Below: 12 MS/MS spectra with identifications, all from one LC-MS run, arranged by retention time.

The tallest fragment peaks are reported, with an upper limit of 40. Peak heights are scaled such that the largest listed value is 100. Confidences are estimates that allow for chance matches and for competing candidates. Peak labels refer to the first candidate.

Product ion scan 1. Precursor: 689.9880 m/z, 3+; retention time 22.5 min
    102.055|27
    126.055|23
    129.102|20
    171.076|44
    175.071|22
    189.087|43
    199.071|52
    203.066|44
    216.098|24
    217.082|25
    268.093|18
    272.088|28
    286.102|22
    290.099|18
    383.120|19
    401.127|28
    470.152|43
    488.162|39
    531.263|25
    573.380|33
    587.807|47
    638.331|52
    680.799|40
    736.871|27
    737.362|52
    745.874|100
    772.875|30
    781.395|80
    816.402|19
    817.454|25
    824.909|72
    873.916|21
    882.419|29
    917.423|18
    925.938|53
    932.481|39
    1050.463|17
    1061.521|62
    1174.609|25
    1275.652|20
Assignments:
573.38,y(5)
817.45,y(7) +ED
932.48,y(8) +D
1061.52,y(9) +E
531.26,y(9)²⁺
1174.61,y(10) +I
587.81,y(10)²⁺
1275.65,y(11) +T
638.33,y(11)²⁺
745.87,y(13)²⁺ +NT
781.40,y(14)²⁺ +A
824.91,y(15)²⁺ +S
882.42,y(16)²⁺ +D
925.94,y(17)²⁺ +S
217.08,b(2) +ES
129.10,y(1)-H2O
736.87,y(13)-H2O²⁺
737.36,y(13)-NH3²⁺
772.88,y(14)-NH3²⁺
816.40,y(15)-NH3²⁺
873.92,y(16)-NH3²⁺
917.42,y(17)-NH3²⁺
199.07,b(2)-H2O
286.10,b(3)-H2O
401.13,b(4)-H2O
488.16,b(5)-H2O
102.06,a(1)
189.09,a(2)
175.07,int(SS)
203.07,int(SD)
216.10,int(NT)
272.09,int(SSD-H2O)
290.10,int(SSD)
Potential peptides:
1) ESSDSANTTIEDEDAKARK isolated at M+1: very high
Molecular formula: C81H135N25O38
Monoisotopic mass: 2065.9400 Da
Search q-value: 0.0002

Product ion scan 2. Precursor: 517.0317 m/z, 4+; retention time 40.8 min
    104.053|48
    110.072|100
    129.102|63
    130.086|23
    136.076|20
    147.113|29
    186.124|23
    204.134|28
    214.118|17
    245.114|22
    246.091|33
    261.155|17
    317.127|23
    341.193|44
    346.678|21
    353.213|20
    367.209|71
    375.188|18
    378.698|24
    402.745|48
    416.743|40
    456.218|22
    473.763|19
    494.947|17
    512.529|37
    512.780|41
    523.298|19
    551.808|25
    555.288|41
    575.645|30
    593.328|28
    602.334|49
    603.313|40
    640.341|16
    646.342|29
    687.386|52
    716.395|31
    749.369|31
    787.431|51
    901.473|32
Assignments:
147.11,y(1) +K
204.13,y(2) +G
341.19,y(3) +H
456.22,y(4) +D
555.29,y(5) +V
346.68,y(6)²⁺ +H
749.37,y(7) +G
375.19,y(7)²⁺
367.21,b(6)²⁺
416.74,b(7)²⁺ +V
473.76,b(8)²⁺ +N
523.30,b(9)²⁺ +V
551.81,b(10)²⁺ +G
602.33,b(11)²⁺ +T
687.39,b(13)²⁺ +IG
575.65,b(16)³⁺ +HVD
640.34,b(18)³⁺ +HG
129.10,y(1)-H2O
130.09,y(1)-NH3
186.12,y(2)-H2O
593.33,b(11)-H2O²⁺
512.53,parent-H2O⁴⁺
512.78,parent-NH3⁴⁺
214.12,int(VN)
110.07,immonium H
Potential peptides:
1) VRDKPHVNVGTIGHVDHGK: very high
Molecular formula: C89H145N31O26
Monoisotopic mass: 2064.0977 Da
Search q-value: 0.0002
Taxon: Homo sapiens
Specificity: one end was not made by the enzyme

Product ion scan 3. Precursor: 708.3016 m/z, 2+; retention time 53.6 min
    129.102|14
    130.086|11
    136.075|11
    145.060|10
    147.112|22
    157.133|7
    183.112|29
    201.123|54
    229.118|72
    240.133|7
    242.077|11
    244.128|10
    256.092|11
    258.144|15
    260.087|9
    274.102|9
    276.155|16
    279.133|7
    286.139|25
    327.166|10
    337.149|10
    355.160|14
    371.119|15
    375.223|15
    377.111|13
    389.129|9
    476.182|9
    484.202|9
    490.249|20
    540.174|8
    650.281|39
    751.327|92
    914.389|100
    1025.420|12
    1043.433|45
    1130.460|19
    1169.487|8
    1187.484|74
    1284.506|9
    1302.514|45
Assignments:
147.11,y(1) +K
276.16,y(2) +E
375.22,y(3) +V
490.25,y(4) +D
650.28,y(5) +C(+57.02)
751.33,y(6) +T
914.39,y(7) +Y
1043.43,y(8) +E
1130.46,y(9) +S
1187.48,y(10) +G
1302.51,y(11) +D
229.12,b(2) +LD
286.14,b(3) +G
129.10,y(1)-H2O
130.09,y(1)-NH3
1025.42,y(8)-H2O
1284.51,y(11)-H2O
355.16,b(4)-H2O
484.20,b(5)-H2O
201.12,a(2)
258.14,a(3)
145.06,int(GS)
242.08,int(DGS-H2O)
256.09,int(GSE-H2O)
260.09,int(DGS)
274.10,int(GSE)
377.11,int(TC(+57.02)D)
389.13,int(DGSE)
476.18,int(TC(+57.02)DV)
540.17,int(YTC(+57.02)D)
136.08,immonium Y
Potential peptides:
1) LDGSEYTC(+57.02)DVEK: very high
Molecular formula: C58H90N14O25S
Monoisotopic mass: 1414.5922 Da
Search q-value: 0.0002
Taxon: Homo sapiens
Specificity: one end was not made by the enzyme

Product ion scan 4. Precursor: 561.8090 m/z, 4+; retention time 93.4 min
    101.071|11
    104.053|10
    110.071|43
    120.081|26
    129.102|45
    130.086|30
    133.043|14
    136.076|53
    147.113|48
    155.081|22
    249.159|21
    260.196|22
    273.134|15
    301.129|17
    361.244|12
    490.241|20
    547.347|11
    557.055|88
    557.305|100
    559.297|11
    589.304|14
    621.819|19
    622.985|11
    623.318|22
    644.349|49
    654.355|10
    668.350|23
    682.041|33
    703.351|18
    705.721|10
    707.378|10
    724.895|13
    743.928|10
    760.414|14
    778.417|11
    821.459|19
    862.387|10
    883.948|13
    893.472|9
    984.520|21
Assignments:
147.11,y(1) +K
260.20,y(2) +I
361.24,y(3) +T
547.35,y(5) +SV
707.38,y(6) +C(+57.02)
778.42,y(7) +A
743.93,y(14)²⁺
644.35,y(18)³⁺
682.04,y(19)³⁺ +L
705.72,y(20)³⁺ +A
129.10,y(1)-H2O
130.09,y(1)-NH3
760.41,y(7)-H2O
668.35,b(13)-NH3²⁺
724.90,b(14)-NH3²⁺
883.95,b(17)-NH3²⁺
101.07,a(1)
557.06,parent-H2O⁴⁺
557.31,parent-NH3⁴⁺
133.04,immonium C(cam)
Potential peptides:
1) QALGRAC(+57.02)GVSRPVIAC(+57.02)SVTIK isolated at M+1: very high
Molecular formula: C94H167N31O28S2
Monoisotopic mass: 2242.2038 Da
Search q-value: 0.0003
Taxon: Homo sapiens

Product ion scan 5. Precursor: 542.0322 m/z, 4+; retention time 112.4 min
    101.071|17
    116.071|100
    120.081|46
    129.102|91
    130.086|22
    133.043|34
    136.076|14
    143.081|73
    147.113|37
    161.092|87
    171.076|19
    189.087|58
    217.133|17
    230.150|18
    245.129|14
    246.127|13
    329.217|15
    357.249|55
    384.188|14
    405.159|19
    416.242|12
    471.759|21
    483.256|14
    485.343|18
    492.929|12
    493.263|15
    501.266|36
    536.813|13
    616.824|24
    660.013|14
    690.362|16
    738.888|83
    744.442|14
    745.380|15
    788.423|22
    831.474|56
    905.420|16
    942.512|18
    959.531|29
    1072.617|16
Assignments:
147.11,y(1) +K
357.25,y(3) +PL
485.34,y(4) +K
744.44,y(6) +C(+57.02)V
831.47,y(7) +S
416.24,y(7)²⁺
959.53,y(8) +Q
1072.62,y(9) +L
536.81,y(9)²⁺
616.82,y(10)²⁺ +C(+57.02)
690.36,y(11)²⁺ +F
738.89,y(12)²⁺ +P
492.93,y(12)³⁺
788.42,y(13)²⁺ +V
189.09,b(2) +ST
129.10,y(1)-H2O
130.09,y(1)-NH3
942.51,y(8)-NH3
471.76,y(8)-NH3²⁺
171.08,b(2)-H2O
161.09,a(2)
217.13,int(PF-CO)
230.15,int(TK)
245.13,int(PF)
329.22,int(TKV)
405.16,int(PFC(+57.02))
101.07,immonium Q
120.08,immonium F
133.04,immonium C(cam)
493.26,y(12)³⁺ 13C
Potential peptides:
1) STGDTKVPFC(+57.02)LQSC(+57.02)VKPLK: very high
Molecular formula: C94H157N25O29S2
Monoisotopic mass: 2164.1020 Da
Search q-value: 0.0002
Taxon: Homo sapiens
Specificity: one end was not made by the enzyme

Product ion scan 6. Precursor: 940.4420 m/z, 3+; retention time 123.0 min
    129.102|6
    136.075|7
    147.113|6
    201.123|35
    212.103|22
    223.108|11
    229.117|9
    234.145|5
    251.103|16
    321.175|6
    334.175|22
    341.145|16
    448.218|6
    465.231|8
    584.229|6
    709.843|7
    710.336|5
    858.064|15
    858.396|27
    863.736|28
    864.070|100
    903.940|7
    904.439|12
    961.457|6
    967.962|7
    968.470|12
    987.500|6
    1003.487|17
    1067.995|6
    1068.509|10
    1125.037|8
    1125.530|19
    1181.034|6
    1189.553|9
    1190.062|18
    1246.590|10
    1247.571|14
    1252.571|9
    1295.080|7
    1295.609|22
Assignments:
147.11,y(1) +K
234.15,y(2) +S
321.18,y(3) +S
987.50,y(10)
709.84,y(13)²⁺ +RDC(+57.02)
903.94,y(16)²⁺ +FQI
967.96,y(17)²⁺ +Q
1003.49,y(18)²⁺ +A
1068.00,y(19)²⁺ +E
1125.04,y(20)²⁺ +N
1189.55,y(21)²⁺ +E
1246.59,y(22)²⁺ +N
1295.08,y(23)²⁺ +P
863.74,y(23)³⁺
229.12,b(2) +DI
129.10,y(1)-H2O
1181.03,y(21)-NH3²⁺
201.12,a(2)
341.15,int(PNE)
584.23,int(PNENE)
864.07,y(23)³⁺ 13C
904.44,y(16)²⁺ 13C
968.47,y(17)²⁺ 13C
1125.53,y(20)²⁺ 13C
1190.06,y(21)²⁺ 13C
Potential peptides:
1) DIPNENEAQFQIRDC(+57.02)PLNAEAASSK isolated at M+2: high
Molecular formula: C117H185N35O44S
Monoisotopic mass: 2816.3035 Da
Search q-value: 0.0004
Taxon: Homo sapiens

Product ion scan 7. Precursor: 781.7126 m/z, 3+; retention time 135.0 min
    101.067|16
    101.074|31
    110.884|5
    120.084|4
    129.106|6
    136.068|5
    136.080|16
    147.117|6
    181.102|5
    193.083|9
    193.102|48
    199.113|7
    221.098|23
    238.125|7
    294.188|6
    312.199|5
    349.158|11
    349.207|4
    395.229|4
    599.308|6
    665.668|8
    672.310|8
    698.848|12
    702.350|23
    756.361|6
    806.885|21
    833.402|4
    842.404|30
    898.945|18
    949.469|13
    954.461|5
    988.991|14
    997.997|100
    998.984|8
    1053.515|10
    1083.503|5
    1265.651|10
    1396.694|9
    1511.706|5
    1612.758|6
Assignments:
349.21,y(3) +TTK
1265.65,y(11)
1396.69,y(12) +M
698.85,y(12)²⁺
1511.71,y(13) +D
756.36,y(13)²⁺
1612.76,y(14) +T
806.89,y(14)²⁺
842.40,y(15)²⁺ +A
898.95,y(16)²⁺ +L
949.47,y(17)²⁺ +T
998.00,y(18)²⁺ +P
665.67,y(18)³⁺
833.40,y(15)-H2O²⁺
988.99,y(18)-H2O²⁺
1053.52,y(19)-NH3²⁺
Potential peptides:
1) GYQPTLATDMGTMQERITTTK: high
Molecular formula: C98H163N27O35S2
Monoisotopic mass: 2342.1246 Da
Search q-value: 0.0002
Taxon: Homo sapiens
Specificity: one end was not made by the enzyme

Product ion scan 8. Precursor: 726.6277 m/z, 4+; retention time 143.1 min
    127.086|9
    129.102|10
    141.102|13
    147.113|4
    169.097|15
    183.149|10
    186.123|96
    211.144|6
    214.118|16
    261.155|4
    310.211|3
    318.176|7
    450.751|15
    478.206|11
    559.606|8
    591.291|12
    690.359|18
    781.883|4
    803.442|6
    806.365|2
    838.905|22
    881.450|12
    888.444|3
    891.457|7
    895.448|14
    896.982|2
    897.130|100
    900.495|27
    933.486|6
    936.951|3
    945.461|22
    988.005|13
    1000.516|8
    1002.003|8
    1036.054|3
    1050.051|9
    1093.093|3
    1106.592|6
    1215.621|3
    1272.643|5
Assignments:
147.11,y(1) +K
261.16,y(2) +N
318.18,y(3) +G
478.21,y(4) +C(+57.02)
591.29,y(5) +L
690.36,y(6) +V
803.44,y(7) +I
900.50,y(8) +P
450.75,y(8)²⁺
897.13,y(22)³⁺
214.12,b(2) +NV
888.44,b(14)²⁺
945.46,b(15)²⁺ +N
1002.00,b(16)²⁺ +I
881.45,b(22)³⁺
129.10,y(1)-H2O
936.95,b(15)-NH3²⁺
186.12,a(2)
183.15,int(IP-CO)
211.14,int(IP)
310.21,int(PIV)
806.37,int(PNWHRD)
Potential peptides:
1) NVPNWHRDLVRVC(+57.02)ENIPIVLC(+57.02)GNK isolated at M+1: high
Molecular formula: C126H204N40O35S2
Monoisotopic mass: 2901.4854 Da
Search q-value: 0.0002
Taxon: Homo sapiens

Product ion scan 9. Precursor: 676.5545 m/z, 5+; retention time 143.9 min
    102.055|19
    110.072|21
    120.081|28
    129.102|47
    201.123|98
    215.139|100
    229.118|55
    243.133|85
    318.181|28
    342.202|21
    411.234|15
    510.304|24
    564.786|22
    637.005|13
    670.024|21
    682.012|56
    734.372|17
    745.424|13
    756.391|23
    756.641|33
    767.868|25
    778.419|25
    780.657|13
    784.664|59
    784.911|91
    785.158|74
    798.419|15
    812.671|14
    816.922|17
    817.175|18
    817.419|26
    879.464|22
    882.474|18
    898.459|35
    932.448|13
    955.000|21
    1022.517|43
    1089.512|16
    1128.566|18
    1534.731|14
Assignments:
318.18,y(3) +GNK
745.42,y(7)
882.47,y(8) +H
734.37,y(13)²⁺
798.42,y(14)²⁺ +K
898.46,y(16)²⁺ +AE
955.00,y(17)²⁺ +L
637.01,y(17)³⁺
670.02,y(18)³⁺ +V
243.13,b(2) +LE
1128.57,b(11)
564.79,b(11)²⁺
129.10,y(1)-H2O
215.14,a(2)
342.20,int(LEV)
102.06,immonium E
110.07,immonium H
Potential peptides:
1) LELSDNRVSGGLEVLAEKC(+57.02)PNLTHLNLSGNK isolated at M+1: high
Molecular formula: C143H241N43O49S
Monoisotopic mass: 3376.7409 Da
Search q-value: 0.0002
Taxon: Homo sapiens

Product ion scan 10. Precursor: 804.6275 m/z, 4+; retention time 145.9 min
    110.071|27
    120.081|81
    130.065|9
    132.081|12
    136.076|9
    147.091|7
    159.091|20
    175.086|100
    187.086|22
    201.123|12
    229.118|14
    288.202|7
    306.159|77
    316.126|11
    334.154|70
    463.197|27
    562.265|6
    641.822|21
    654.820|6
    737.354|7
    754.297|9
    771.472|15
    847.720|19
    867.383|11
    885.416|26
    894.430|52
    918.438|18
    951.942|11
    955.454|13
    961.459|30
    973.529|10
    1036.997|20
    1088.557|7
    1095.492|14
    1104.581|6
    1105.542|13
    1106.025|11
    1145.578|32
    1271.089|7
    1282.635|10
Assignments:
288.20,y(2) +RI
771.47,y(6)
973.53,y(8) +SD
1088.56,y(9) +D
1145.58,y(10) +G
1282.64,y(11) +H
641.82,y(11)²⁺
894.43,y(16)²⁺
951.94,y(17)²⁺ +D
1037.00,y(19)²⁺ +GI
737.35,y(20)³⁺ +H
847.72,y(23)³⁺ +SDE
885.42,y(24)³⁺ +I
918.44,y(25)³⁺ +V
961.46,y(26)³⁺ +E
334.15,b(2) +FW
463.20,b(3) +E
562.27,b(4) +V
306.16,a(2)
201.12,int(IS)
229.12,int(EV)
316.13,int(WE)
110.07,immonium H
120.08,immonium F
136.08,immonium Y
159.09,immonium W
Potential peptides:
1) FWEVISDEHGIDPTGSYHGDSDLQLERI: very high
Molecular formula: C142H207N37O49
Monoisotopic mass: 3214.4843 Da
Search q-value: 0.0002
Specificity: one end was not made by the enzyme

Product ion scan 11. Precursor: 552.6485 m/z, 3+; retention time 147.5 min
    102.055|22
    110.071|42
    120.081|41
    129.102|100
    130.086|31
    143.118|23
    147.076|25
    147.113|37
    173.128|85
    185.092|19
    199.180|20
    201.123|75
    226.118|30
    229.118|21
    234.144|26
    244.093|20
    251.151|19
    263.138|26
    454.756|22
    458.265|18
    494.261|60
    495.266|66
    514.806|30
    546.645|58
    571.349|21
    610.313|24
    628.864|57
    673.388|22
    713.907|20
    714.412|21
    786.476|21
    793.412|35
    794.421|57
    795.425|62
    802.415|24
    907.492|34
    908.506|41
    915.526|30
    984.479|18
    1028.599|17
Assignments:
147.11,y(1) +K
673.39,y(5)
786.48,y(6) +I
915.53,y(7) +E
458.27,y(7)²⁺
1028.60,y(8) +L
514.81,y(8)²⁺
571.35,y(9)²⁺ +L
628.86,y(10)²⁺ +D
713.91,y(12)²⁺ +GL
129.10,y(1)-H2O
130.09,y(1)-NH3
610.31,b(6)-H2O
546.65,parent-H2O³⁺
102.06,immonium E
714.41,y(12)²⁺ 13C
Potential peptides:
1) QTGLDLLEILRQEK: very high
Molecular formula: C72H126N20O24
Monoisotopic mass: 1654.9254 Da
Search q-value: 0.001
Taxon: Homo sapiens
Specificity: one end was not made by the enzyme

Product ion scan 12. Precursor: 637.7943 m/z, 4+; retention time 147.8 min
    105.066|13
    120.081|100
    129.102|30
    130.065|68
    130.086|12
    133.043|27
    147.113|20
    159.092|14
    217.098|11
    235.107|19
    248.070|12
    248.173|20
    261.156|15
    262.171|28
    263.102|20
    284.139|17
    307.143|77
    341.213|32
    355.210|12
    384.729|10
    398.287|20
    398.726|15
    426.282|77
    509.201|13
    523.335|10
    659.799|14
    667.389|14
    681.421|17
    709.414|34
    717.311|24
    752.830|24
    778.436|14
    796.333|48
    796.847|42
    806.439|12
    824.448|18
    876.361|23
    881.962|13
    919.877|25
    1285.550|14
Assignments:
147.11,y(1) +K
307.14,y(2) +C(+57.02)
509.20,y(4) +SD
659.80,y(10)²⁺
717.31,y(11)²⁺ +D
752.83,y(12)²⁺ +A
876.36,y(14)²⁺ +C(+57.02)S
919.88,y(15)²⁺ +S
426.28,b(4)
523.34,b(5) +P
262.17,b(5)²⁺
709.41,b(6) +W
355.21,b(6)²⁺
398.73,b(7)²⁺ +S
129.10,y(1)-H2O
130.09,y(1)-NH3
120.08,b(2)-NH3²⁺
778.44,b(7)-H2O
398.29,a(4)
681.42,a(6)
217.10,int(FS-H2O)
235.11,int(FS)
248.07,int(SC(+57.02))
284.14,int(PW)
133.04,immonium C(cam)
159.09,immonium W
Potential peptides:
1) VRGLPWSC(+57.02)SADEVMRFFSDC(+57.02)K isolated at M+1: very high
Molecular formula: C110H167N31O33S3
Monoisotopic mass: 2546.1505 Da
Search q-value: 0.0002
Taxon: Homo sapiens

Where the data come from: Sample species: Homo sapiens. Sarkosyl-insoluble pellets dissolved in hexafluoroisopropanol, dried, reduced/alkylated in urea, digested with Lys-C then trypsin, desalted on C18/Poros R3 stage tips; label-free LC-MS/MS on Q Exactive Plus Orbitrap. Sample details: material: brain; extract: sarkosyl-insoluble fraction; method: label-free LC-MS/MS, Q Exactive Plus. The digesting enzyme was trypsin. Fragmentation method: HCD.